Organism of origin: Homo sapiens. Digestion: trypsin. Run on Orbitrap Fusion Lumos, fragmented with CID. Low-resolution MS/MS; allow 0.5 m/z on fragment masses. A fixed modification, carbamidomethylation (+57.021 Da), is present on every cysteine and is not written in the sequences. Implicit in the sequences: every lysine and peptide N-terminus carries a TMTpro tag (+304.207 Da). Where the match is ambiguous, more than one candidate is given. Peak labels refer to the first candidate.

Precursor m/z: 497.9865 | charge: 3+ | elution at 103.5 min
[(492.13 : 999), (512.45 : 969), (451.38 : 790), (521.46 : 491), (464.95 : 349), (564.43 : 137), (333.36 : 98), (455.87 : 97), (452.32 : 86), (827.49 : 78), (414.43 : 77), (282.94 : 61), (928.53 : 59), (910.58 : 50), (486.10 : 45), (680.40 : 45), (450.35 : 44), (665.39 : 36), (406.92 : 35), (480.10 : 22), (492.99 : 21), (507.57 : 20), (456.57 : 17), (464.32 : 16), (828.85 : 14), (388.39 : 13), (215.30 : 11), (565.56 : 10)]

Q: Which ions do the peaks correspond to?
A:
282.94,y2^2+
333.36,y3^2+
406.92,y4^2+
414.43,b4^2+
451.38,y1
452.32,y1 M+1
455.87,b5-H2O^2+
464.95,b5^2+
492.13,precursor-H2O^3+
512.45,b6-H2O^2+
521.46,b6^2+
564.43,y2
565.56,y2 M+1
665.39,y3
680.40,b3
827.49,b4
910.58,b5-H2O
928.53,b5

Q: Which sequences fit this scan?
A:
* VYLFTIK (98%)